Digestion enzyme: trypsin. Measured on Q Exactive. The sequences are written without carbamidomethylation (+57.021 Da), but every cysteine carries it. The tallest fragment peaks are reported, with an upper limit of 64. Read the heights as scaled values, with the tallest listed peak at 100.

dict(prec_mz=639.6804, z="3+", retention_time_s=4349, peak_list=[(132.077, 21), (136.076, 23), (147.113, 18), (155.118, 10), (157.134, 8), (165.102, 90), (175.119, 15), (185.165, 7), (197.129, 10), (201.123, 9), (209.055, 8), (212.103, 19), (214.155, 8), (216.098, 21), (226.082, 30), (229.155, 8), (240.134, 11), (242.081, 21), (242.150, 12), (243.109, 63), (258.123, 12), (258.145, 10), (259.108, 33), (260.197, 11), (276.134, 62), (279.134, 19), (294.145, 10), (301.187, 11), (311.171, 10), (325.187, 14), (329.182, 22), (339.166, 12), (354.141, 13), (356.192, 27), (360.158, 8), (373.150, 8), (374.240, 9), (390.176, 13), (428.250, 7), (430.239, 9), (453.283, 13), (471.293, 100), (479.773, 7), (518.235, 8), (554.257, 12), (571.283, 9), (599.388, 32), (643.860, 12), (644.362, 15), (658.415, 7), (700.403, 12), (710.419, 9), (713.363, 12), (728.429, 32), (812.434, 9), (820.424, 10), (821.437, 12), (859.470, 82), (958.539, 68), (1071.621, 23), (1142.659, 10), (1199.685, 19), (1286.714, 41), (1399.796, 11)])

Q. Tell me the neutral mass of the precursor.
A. In daltons, 1916.019, from (m/z − 1.00728) × 3.

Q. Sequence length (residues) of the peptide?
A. 17 residues.

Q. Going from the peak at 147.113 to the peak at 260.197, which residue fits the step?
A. Observed 113.084, residue mass 113.084, matched to leucine or isoleucine (L/I).

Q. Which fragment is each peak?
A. y1+ 147.113 | y2+ 260.197 | y3+ 374.240 | y4+ 471.293 | y5+ 599.388 | y6+ 728.429 | y7+ 859.470 | y7++ 430.239 | y8+ 958.539 | y8++ 479.773 | y9+ 1071.621 | y10+ 1142.659 | y11+ 1199.685 | y12+ 1286.714 | y12++ 643.860 | y13+ 1399.796 | y13++ 700.403 | b2+ 276.134 | b3+ 390.176 | b4+ 518.235 | y4-H2O+ 453.283 | y6-H2O+ 710.419 | b2-H2O+ 258.123 | b2-NH3+ 259.108 | b3-NH3+ 373.150 | b15-H2O++ 820.424 | internal-LS 201.123 | internal-PN 212.103 | internal-QL-CO 214.155 | internal-SGA 216.098 | internal-EK-H2O 240.134 | internal-QL 242.150 | internal-QN 243.109 | internal-EK 258.145 | internal-QLS-H2O 311.171 | internal-PNI 325.187 | internal-QLS 329.182 | internal-NQL 356.192 | internal-VME 360.158 | y12++ iso1 644.362

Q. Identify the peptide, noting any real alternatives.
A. FQNQLSGAIVMEKPNIK
Confidence in the match: 99%
Lower-ranked matches: none in contention

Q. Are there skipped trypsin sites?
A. Missed cleavages: none.

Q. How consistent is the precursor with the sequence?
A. The deviation from the calculated m/z of 639.6803 is +0.2 ppm.

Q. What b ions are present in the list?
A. b2, b3 and b4.

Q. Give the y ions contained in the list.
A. y1, y2, y3, y4, y5, y6, y7, y8, y9, y10, y11, y12 and y13.